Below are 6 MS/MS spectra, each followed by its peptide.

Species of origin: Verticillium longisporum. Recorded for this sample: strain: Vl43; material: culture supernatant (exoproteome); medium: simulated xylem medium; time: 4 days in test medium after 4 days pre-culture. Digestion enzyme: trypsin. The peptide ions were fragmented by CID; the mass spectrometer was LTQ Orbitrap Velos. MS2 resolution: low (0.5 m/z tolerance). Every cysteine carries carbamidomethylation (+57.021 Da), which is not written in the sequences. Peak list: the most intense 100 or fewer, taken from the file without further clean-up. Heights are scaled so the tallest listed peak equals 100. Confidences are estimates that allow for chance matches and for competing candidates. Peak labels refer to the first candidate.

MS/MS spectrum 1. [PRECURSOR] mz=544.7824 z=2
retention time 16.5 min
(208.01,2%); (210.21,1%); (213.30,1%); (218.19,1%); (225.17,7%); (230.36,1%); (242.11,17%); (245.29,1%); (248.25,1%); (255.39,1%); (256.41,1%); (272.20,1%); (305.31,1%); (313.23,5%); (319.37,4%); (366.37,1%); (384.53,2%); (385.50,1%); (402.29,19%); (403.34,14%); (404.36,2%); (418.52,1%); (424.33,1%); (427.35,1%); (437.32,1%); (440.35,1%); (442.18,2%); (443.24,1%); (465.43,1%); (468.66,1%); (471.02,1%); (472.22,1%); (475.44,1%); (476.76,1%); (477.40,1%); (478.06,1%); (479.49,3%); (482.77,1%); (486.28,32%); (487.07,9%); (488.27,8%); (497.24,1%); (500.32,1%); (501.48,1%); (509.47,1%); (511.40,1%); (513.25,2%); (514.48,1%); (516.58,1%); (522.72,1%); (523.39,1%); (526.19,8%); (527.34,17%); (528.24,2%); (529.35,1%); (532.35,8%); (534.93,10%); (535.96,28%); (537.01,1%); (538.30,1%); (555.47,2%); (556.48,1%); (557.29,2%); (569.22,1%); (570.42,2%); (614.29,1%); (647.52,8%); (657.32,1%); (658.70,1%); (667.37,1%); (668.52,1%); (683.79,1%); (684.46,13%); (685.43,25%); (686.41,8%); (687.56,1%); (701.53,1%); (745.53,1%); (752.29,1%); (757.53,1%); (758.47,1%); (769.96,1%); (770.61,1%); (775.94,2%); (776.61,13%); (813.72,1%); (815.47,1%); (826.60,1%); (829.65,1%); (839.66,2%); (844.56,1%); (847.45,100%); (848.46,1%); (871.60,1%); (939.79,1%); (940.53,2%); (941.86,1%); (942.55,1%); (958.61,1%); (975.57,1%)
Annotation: 225.17 is b2-NH3 | 242.11 is b2 | 313.23 is b3 | 319.37 is y3 | 442.18 is b4 | 443.24 is b4 isotope | 479.49 is y10-H2O++ | 532.35 is y6 | 535.96 is precursor-H2O++ | 557.29 is b5 | 647.52 is y7 | 776.61 is y8 | 847.45 is y9 | 848.46 is y9 isotope
Best match: LQAEDGGVTAK - 99%
Modifications: none
Theoretical neutral mass: 1087.5510 Da
Error: -0.6 ppm
Precursor neutral mass: 1087.550 Da

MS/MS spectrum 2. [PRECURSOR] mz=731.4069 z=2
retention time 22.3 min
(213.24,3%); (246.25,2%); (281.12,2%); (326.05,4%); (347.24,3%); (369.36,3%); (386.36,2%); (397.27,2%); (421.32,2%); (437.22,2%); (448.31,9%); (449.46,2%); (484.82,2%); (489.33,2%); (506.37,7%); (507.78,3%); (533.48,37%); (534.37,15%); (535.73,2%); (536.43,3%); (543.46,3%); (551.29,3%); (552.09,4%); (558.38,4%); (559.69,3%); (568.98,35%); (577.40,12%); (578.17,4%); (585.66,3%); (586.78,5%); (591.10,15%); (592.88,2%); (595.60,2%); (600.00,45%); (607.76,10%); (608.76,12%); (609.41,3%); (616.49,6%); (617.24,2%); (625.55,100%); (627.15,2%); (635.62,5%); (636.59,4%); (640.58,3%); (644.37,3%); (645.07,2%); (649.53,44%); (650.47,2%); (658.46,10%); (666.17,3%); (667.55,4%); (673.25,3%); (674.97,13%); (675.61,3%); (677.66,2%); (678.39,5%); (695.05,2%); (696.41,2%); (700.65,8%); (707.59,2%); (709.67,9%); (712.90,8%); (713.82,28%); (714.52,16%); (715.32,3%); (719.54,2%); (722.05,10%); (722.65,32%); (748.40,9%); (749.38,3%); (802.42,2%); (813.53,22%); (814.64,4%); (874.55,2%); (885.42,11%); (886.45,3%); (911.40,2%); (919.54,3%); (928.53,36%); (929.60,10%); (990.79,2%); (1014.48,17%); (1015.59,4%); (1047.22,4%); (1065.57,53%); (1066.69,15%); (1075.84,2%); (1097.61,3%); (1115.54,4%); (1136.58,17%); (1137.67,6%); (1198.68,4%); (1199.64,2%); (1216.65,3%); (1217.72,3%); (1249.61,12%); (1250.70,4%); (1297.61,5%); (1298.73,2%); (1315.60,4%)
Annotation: 213.24 is b2 | 246.25 is y2 | 347.24 is y3 | 369.36 is a4 | 448.31 is y4 | 449.46 is y4 isotope | 506.37 is a5 | 533.48 is y9++ | 568.98 is y10++ | 577.40 is y5 | 600.00 is b11-H2O++ | 608.76 is b11++ | 625.55 is y11++ | 649.53 is b6 | 650.47 is b6 isotope | 658.46 is b12++ | 674.97 is y12++ | 696.41 is y6-H2O | 714.52 is y6 | 715.32 is y6 isotope | 722.65 is precursor-H2O++ | 748.40 is b7 | 749.38 is b7 isotope | 813.53 is y7 | 814.64 is y7 isotope | 885.42 is b8 | 886.45 is b8 isotope | 928.53 is y8 | 929.60 is y8 isotope | 1014.48 is b9 | 1015.59 is b9 isotope | 1065.57 is y9 | 1066.69 is y9 isotope | 1097.61 is b10-H2O | 1115.54 is b10 | 1136.58 is y10 | 1137.67 is y10 isotope | 1198.68 is b11-H2O | 1199.64 is b11-H2O isotope | 1216.65 is b11 | 1217.72 is b11 isotope | 1249.61 is y11 | 1250.70 is y11 isotope | 1297.61 is b12-H2O | 1298.73 is b12-H2O isotope | 1315.60 is b12
Best match: IVLAHDVHETTVK - 99%
Modifications: none
Theoretical neutral mass: 1460.7987 Da
Error: +0.4 ppm
Precursor neutral mass: 1460.799 Da

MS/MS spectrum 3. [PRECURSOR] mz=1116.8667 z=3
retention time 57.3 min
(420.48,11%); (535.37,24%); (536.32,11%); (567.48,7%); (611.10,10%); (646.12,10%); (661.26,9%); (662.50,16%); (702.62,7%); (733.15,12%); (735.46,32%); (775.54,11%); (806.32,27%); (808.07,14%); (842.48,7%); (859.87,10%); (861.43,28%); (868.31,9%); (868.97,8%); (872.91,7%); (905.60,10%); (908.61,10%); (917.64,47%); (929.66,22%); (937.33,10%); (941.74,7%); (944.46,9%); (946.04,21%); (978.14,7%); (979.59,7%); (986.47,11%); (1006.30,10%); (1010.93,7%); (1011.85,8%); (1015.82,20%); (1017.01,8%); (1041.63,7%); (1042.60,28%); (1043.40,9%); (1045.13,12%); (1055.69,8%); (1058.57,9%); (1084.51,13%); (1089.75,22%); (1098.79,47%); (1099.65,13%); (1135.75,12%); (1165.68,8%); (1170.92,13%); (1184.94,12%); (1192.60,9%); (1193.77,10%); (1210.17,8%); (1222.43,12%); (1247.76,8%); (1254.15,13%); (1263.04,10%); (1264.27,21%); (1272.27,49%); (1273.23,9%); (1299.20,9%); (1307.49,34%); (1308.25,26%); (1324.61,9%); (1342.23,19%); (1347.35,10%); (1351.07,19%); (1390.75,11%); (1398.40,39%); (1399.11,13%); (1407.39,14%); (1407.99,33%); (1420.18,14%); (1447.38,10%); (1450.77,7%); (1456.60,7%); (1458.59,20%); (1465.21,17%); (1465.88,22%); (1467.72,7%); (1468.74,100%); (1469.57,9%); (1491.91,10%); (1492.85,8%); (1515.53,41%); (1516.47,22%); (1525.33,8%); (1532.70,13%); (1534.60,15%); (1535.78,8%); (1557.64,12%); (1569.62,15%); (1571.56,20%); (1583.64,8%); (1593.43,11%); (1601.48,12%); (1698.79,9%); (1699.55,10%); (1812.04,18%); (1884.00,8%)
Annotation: 535.37 is y4 | 536.32 is y4 isotope | 735.46 is y6 | 806.32 is y7 | 808.07 is y14++ | 868.31 is b17++ | 905.60 is y8 | 908.61 is b18-H2O++ | 917.64 is b18++ | 929.66 is y16++ | 946.04 is b19++ | 1055.69 is y29+++ | 1098.79 is b21-H2O++ | 1184.94 is y20++ | 1222.43 is b23++ | 1264.27 is y22++ | 1272.27 is b24++ | 1307.49 is b25++ | 1342.23 is b26-H2O++ | 1351.07 is b26++ | 1407.99 is b27++ | 1420.18 is y26++ | 1458.59 is y12 | 1465.21 is b28++ | 1468.74 is y27++ | 1491.91 is b15 | 1492.85 is b15 isotope | 1515.53 is y13 | 1516.47 is y13 isotope | 1525.33 is y28++
Best match: LADLPAGAIASHQFVNEVGCYDDVASIDWSK - 99%
Modifications: only the fixed ones
Theoretical neutral mass: 3347.5769 Da
Error: +0.4 ppm
Precursor neutral mass: 3347.578 Da

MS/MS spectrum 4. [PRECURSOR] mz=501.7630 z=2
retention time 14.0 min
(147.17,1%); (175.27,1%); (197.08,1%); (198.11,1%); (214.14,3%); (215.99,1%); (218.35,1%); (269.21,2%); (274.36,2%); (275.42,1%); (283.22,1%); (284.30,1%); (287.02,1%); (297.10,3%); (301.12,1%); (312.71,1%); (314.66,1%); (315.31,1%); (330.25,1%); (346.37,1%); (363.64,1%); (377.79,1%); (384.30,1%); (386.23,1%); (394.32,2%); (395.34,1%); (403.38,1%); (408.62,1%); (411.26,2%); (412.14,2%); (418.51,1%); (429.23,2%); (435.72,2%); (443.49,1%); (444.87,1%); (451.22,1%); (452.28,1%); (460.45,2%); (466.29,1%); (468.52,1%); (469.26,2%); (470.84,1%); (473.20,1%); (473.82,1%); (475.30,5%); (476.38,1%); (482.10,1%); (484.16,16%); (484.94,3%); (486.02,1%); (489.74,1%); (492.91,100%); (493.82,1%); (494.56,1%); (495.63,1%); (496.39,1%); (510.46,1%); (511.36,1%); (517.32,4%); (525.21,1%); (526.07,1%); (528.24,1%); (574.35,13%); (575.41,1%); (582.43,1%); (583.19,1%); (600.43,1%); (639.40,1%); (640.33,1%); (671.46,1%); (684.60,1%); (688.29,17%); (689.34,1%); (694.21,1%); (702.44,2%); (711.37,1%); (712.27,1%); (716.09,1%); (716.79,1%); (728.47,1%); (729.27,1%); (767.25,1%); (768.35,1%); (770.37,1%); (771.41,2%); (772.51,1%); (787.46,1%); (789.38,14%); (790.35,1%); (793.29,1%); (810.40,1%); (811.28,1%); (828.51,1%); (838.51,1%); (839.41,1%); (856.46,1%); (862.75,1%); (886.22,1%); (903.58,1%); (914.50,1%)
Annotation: 214.14 is b2 | 411.26 is b4-H2O | 475.30 is y5 | 476.38 is y5 isotope | 492.91 is precursor-H2O++ | 574.35 is y6 | 575.41 is y6 isotope | 702.44 is y7 | 789.38 is y8 | 790.35 is y8 isotope
Best match: VNSQVEAGAK - 99%
Modifications: none
Theoretical neutral mass: 1001.5142 Da
Error: -2.7 ppm
Precursor neutral mass: 1001.511 Da

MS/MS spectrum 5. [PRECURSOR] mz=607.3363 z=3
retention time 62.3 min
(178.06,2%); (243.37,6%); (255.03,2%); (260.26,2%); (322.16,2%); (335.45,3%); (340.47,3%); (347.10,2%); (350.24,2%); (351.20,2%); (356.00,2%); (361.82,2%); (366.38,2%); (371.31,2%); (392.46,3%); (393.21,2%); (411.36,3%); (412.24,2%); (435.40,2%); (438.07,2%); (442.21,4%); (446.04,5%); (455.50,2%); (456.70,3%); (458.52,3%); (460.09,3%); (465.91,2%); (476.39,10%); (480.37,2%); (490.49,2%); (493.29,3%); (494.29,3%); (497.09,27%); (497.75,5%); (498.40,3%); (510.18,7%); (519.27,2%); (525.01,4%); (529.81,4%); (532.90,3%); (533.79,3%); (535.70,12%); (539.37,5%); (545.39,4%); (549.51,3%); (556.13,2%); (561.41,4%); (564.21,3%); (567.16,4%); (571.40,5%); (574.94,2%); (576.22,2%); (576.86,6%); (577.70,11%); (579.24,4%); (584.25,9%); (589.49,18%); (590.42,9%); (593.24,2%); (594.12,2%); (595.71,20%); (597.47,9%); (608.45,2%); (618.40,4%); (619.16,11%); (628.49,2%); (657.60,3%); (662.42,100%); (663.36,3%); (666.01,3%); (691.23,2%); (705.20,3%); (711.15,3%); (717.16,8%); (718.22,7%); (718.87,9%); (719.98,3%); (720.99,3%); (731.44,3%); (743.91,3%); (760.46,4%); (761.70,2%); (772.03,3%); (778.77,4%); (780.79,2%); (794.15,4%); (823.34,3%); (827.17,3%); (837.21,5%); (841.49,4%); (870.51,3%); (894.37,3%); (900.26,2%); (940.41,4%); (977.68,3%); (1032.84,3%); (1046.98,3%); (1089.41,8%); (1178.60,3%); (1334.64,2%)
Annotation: 497.09 is b5 or y9++ | 545.39 is y10++ | 567.16 is b6-NH3 | 584.25 is b6 | 619.16 is y11++ | 662.42 is y12++ | 718.87 is y13++ | 731.44 is b7 | 1089.41 is y10
Best match: GNVLISFPFGNAITELK - 90%
Modifications: none
Theoretical neutral mass: 1818.9880 Da
Error: -0.5 ppm
Precursor neutral mass: 1818.987 Da

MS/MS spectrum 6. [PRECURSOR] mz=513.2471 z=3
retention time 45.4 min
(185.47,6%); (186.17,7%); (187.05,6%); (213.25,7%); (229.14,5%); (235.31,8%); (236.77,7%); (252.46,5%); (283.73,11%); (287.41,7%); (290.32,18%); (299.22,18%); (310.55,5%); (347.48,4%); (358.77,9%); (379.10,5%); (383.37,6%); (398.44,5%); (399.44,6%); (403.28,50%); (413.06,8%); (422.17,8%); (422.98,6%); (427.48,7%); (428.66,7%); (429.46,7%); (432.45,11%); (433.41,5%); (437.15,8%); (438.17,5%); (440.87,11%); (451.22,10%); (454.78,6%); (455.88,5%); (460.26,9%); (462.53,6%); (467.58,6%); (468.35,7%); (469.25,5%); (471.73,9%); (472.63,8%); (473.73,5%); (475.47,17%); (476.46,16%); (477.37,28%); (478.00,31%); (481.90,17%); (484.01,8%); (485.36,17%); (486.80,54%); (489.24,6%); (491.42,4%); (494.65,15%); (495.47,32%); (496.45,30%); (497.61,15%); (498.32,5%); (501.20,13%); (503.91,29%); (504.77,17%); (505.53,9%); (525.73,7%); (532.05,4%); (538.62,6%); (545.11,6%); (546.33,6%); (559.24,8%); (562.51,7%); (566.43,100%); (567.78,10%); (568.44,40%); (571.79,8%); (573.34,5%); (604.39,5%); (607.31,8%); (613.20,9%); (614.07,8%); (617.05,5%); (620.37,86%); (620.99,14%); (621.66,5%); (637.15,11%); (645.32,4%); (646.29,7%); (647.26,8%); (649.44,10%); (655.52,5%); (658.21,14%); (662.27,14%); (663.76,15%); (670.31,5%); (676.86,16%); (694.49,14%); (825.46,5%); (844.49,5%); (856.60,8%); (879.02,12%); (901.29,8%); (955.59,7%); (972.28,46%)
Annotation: 186.17 is b2 | 283.73 is y4++ | 290.32 is y2 | 299.22 is b3 | 383.37 is y7++ | 403.28 is y3 | 440.87 is y8++ | 451.22 is b9++ | 478.00 is b10-H2O++ | 486.80 is b10++ | 566.43 is y4 | 568.44 is b11++ | 571.79 is y10++ | 620.37 is y11++ | 658.21 is b6 | 676.86 is y12++ | 694.49 is y6 | 844.49 is b8 | 972.28 is b10
Best match: ANIPDFDAGAYIDR - 99%
Modifications: none
Theoretical neutral mass: 1536.7209 Da
Error: -0.9 ppm
Precursor neutral mass: 1536.719 Da